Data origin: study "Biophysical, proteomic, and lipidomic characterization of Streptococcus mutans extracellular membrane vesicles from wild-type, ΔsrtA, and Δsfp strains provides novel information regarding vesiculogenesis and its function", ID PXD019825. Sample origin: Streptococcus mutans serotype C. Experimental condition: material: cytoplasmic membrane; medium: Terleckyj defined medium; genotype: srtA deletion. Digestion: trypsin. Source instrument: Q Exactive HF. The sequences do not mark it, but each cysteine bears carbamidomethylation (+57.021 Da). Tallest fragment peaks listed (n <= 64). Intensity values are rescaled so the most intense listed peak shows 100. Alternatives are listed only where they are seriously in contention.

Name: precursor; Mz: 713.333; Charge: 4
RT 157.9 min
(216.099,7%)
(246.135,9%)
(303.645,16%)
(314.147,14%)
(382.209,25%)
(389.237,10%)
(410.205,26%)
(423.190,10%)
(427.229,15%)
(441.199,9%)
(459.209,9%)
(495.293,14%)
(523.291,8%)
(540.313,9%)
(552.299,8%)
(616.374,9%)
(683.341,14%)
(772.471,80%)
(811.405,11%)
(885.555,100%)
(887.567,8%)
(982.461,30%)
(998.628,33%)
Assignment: EDLTAAFESASQEALSAFGNGAMYLEK
Confidence in the match: low
Annotation: y9 982.461, y5 683.341, y7 811.405, y3 389.237, b4-H2O 441.199, b4 459.209, y4 552.299
Probably mixed in: LGANAILGVSIAVAR, charge 2, m/z 712.93; its peaks: b5 427.229, b6 540.313, y6 616.374, y10 998.628